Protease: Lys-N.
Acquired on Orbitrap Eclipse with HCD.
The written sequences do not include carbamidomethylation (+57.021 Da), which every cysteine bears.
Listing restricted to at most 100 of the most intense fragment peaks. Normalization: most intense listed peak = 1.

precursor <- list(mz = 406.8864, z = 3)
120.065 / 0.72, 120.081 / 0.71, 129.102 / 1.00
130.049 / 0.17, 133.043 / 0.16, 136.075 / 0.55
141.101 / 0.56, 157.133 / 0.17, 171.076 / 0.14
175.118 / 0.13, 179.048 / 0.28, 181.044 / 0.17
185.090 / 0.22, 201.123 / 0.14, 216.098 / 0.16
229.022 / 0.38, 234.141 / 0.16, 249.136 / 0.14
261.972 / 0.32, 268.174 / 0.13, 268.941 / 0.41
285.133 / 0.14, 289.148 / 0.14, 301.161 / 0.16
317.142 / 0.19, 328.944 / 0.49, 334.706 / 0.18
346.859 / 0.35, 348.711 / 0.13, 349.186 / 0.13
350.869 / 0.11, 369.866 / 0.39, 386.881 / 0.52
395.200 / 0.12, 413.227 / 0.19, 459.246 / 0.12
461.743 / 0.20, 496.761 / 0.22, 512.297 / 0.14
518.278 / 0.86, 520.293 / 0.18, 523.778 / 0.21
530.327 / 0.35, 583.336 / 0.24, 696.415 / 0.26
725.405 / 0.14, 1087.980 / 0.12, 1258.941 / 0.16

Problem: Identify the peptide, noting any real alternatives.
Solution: KHFVALSTNTT, high, 99%

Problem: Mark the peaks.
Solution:
120.065,y1+
120.081,Imm-F
249.136,b2-NH3+
317.142,y3-H2O+
348.711,b6++
413.227,b3+
512.297,b4+
583.336,b5+
696.415,b6+

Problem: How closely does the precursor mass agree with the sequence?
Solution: Calc. m/z 406.8874, error -2.5 ppm.

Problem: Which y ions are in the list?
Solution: y1.